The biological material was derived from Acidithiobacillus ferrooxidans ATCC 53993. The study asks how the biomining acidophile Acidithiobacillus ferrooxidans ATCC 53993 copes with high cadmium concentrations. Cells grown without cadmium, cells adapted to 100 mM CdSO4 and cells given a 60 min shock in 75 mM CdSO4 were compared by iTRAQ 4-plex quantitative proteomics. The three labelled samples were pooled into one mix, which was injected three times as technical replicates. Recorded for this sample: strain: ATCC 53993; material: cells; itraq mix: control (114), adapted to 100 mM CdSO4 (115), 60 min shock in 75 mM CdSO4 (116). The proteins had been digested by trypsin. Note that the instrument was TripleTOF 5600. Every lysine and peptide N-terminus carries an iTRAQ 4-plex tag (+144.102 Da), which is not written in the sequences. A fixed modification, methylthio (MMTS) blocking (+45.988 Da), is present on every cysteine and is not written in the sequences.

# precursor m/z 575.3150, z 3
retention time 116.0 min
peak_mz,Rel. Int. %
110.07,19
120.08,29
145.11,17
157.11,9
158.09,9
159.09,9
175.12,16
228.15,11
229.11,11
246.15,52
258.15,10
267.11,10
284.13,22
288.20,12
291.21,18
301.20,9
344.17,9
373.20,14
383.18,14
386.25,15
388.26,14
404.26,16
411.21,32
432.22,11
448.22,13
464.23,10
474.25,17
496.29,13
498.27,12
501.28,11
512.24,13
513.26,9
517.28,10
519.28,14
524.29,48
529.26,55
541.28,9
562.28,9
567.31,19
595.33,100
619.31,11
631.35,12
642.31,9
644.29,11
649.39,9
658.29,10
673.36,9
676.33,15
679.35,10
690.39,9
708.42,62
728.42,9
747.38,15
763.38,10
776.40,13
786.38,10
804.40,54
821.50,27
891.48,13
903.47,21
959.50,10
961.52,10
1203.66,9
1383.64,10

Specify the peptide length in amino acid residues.
It contains 15 residues.

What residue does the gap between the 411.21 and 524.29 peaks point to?
With a residue mass of 113.08, leucine or isoleucine (L/I) matches the gap of 113.08.

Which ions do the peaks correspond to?
  175.12 y1
  246.15 y2
  432.22 y4
  529.26 y5
  676.33 y6
  747.38 y7
  804.40 y8
  903.47 y9
  411.21 b2
  524.29 b3
  595.33 b4
  708.42 b5
  821.50 b6
  157.11 y1-18
  786.38 y8-18
  690.39 b5-18
  496.29 a3
  110.07 imm H
  120.08 imm F
  145.11 whole tag

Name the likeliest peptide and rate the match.
HELAILVGAFPADAR (firm)

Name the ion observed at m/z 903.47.
m/z: 903.47 | Ion: y9 | Description: the last 9 residues (VGAFPADAR), charge 1+

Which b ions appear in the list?
b2, b3, b4, b5 and b6.

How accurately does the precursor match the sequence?
By calculation the m/z is 575.3252, which means an error of -17.8 ppm.